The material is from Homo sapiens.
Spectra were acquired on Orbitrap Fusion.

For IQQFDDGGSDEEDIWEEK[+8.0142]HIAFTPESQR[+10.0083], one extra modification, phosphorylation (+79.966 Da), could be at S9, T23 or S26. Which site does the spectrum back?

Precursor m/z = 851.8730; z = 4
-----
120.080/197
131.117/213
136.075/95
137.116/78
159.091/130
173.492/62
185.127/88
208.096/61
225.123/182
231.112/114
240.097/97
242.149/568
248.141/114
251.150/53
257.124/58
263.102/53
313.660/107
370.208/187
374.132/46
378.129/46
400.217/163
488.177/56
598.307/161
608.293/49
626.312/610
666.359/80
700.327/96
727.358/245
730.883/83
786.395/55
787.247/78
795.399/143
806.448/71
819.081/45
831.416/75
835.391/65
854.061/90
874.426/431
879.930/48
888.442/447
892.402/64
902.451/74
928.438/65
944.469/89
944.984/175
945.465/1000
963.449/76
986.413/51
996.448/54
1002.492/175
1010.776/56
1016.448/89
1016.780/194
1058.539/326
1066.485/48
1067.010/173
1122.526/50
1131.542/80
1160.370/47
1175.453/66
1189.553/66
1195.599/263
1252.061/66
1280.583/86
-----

The modification sits at S9, so the peptide is IQQFDDGGS[+79.9663]DEEDIWEEK[+8.0142]HIAFTPESQR[+10.0083]. ion(s): y7 at 874.426, y14^2 at 888.442 and y8 at 945.465 | fits: S9 | does not fit: T23. Ion(s) y5 at 626.312, y14^2 at 888.442 and y8 at 945.465: match for S9, no match for S26.

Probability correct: 99%
Interpreted peaks: 120.080 -> Imm-F, 159.091 -> Imm-W, 185.127 -> y1, 225.123 -> b2-NH3, 242.149 -> b2, 251.150 -> int HI, 257.124 -> int QQ, 263.102 -> int FD, 313.660 -> y5^2, 370.208 -> b3, 378.129 -> int FDD, 400.217 -> y3, 598.307 -> y10^2, 626.312 -> y5, 666.359 -> y11^2, 727.358 -> y6, 730.883 -> y12^2, 786.395 -> y13-H2O^2, 795.399 -> y13^2, 874.426 -> y7, 879.930 -> y14-NH3^2, 888.442 -> y14^2, 928.438 -> y8-NH3, 944.984 -> y15^2, 945.465 -> y8, 1002.492 -> y16^2, 1058.539 -> y9, 1067.010 -> y17^2, 1122.526 -> y18-H2O^2, 1131.542 -> y18^2, 1195.599 -> y10, 1280.583 -> y22-H3PO4^2